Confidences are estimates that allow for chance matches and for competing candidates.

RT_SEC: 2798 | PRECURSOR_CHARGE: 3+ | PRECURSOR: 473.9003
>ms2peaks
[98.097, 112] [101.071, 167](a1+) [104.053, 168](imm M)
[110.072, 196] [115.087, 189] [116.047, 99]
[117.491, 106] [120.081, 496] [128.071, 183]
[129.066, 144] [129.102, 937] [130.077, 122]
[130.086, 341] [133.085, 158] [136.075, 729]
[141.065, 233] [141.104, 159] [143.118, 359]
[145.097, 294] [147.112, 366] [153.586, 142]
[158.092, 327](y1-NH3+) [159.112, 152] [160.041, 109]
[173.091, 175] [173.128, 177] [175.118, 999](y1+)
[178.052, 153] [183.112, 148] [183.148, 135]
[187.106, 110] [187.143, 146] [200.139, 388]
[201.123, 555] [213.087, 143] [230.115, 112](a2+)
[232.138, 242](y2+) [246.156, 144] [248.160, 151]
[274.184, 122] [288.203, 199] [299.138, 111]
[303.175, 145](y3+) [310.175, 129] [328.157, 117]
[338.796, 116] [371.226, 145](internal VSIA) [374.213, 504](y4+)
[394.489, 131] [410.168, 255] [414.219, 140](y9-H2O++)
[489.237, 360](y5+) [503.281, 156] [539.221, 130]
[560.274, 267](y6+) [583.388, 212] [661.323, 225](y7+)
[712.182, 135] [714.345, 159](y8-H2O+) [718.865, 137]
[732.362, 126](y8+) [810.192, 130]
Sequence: QEMVSIATADAAGR, probability 99%
PTMs: none | Elemental formula: C57H98N18O22S | Precursor mass error: -2.3 ppm | Share of listed intensity explained: 29% | Cleavages seen: 8 of 13 | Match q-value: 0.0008 | Species: Nitrospira moscoviensis

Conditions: Organism: Nitrospira moscoviensis. Soluble proteins: bead/sonication lysis, TCA precipitation, urea, DTT/IAM, trypsin, high pH RP fractionation (8 fractions). Membranes: French press, ultracentrifugation, DDM solubilisation, LysC/trypsin/chymotrypsin digests, Oasis HLB. Nano-LC DDA on Q Exactive Plus, duplicate injections. Recorded for this sample: run type: fraction series; strain: M-1; genome: NZ_CP011801.1; material: cells; medium: NOB mineral salts medium with nitrite; setting: membrane bioreactor, steady state; extract: soluble protein fraction, high pH reversed-phase fractionated; fraction: high pH fraction 3. Digestion was done with trypsin.